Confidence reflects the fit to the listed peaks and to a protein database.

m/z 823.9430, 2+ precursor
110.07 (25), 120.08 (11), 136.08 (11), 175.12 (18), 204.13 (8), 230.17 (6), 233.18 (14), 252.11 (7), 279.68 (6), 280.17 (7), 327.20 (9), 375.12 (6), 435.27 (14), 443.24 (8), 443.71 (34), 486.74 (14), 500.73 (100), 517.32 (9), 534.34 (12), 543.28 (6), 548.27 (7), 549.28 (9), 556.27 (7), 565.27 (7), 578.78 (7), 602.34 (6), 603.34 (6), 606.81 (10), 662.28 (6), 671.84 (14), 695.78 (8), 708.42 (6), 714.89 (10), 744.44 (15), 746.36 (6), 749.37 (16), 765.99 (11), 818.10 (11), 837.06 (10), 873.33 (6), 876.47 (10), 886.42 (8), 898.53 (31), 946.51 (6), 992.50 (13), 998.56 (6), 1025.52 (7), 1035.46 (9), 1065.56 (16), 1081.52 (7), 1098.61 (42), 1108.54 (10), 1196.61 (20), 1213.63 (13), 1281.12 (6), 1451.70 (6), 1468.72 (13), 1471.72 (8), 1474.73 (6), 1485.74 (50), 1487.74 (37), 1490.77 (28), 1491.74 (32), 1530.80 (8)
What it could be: {"(tmtpro)-EDAEHNLVLFR": "99%"}
Mods: a TMTpro tag on the N-terminus | Monoisotopic mass: 1645.8749 Da | Bond coverage: 8 of 10 | Species: Homo sapiens
Interpreted peaks:
m/z 110.07: immonium H
m/z 120.08: immonium F
m/z 175.12: y(1)
m/z 252.11: internal HN
m/z 327.20: internal NLV
m/z 435.27: y(3)
m/z 443.71: b(5)(2+)
m/z 500.73: b(6)(2+)
m/z 517.32: y(4)-NH3
m/z 534.34: y(4)
m/z 548.27: b(7)-H2O(2+)
m/z 549.28: b(2)
m/z 606.81: b(8)(2+)
m/z 744.44: y(6)-NH3
m/z 749.37: b(4)
m/z 886.42: b(5)
m/z 898.53: y(7)
m/z 1098.61: y(9)
m/z 1196.61: y(10)-NH3
m/z 1213.63: y(10)

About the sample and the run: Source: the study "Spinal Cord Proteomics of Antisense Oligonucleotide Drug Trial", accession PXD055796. Derived from Homo sapiens. Conditions of this sample: run type: fraction series; material: spinal cord tissue; extract: high-pH reversed-phase peptide fraction; fraction: 62. Digest: trypsin. MS/MS on Orbitrap Astral, fragmentation by HCD.